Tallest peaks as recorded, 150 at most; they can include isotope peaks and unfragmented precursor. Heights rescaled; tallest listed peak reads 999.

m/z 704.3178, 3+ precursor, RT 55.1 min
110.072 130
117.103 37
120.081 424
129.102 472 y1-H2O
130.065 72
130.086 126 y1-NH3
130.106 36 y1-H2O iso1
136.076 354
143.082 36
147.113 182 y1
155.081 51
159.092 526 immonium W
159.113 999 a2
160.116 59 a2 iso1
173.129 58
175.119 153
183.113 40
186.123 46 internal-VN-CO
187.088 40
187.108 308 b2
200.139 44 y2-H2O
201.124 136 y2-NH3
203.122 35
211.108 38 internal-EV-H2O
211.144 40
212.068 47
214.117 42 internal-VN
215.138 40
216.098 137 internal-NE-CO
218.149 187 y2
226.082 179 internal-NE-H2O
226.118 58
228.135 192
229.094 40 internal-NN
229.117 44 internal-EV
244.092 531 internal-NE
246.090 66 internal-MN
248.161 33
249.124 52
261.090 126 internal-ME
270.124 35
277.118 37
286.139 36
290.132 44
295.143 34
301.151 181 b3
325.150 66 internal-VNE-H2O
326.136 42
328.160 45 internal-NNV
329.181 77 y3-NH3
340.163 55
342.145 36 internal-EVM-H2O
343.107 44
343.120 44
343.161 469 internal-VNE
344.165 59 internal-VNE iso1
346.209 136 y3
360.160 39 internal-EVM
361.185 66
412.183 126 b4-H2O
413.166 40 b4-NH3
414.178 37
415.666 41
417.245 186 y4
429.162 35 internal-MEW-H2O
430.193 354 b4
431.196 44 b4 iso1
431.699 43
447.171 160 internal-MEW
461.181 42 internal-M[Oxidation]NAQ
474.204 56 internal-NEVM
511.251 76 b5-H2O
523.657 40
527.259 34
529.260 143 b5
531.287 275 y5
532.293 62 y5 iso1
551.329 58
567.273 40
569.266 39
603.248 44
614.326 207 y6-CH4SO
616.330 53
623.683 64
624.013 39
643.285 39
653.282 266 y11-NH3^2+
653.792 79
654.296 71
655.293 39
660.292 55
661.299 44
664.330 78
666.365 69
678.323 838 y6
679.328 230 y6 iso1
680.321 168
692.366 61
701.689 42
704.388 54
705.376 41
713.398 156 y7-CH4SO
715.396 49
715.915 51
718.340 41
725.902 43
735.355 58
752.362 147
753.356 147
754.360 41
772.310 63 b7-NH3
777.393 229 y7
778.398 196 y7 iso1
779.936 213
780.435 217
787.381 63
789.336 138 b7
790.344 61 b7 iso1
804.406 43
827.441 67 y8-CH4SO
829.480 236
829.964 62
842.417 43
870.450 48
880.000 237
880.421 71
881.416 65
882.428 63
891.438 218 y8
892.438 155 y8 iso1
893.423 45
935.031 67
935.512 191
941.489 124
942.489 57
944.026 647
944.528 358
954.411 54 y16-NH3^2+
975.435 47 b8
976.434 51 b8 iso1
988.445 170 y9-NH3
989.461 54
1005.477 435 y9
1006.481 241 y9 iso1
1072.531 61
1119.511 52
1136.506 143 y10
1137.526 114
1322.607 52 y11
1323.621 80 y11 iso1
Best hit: SVNEVMEWMNNVM[Oxidation]NAQAK
Probability: 0.99
Chemical formula: C87H139N25O30S3; Calculated mass: 2109.9282 Da; Cleavages seen: 15 of 17; Protein match: Heat shock protein 105 kDa (HSPH1, Q92598); Location: 754-771; Species: Homo sapiens; Neutral mass: 2109.932 Da

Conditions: This one is from Homo sapiens. Protein digestion was performed with trypsin. Tandem mass spectra were obtained by HCD.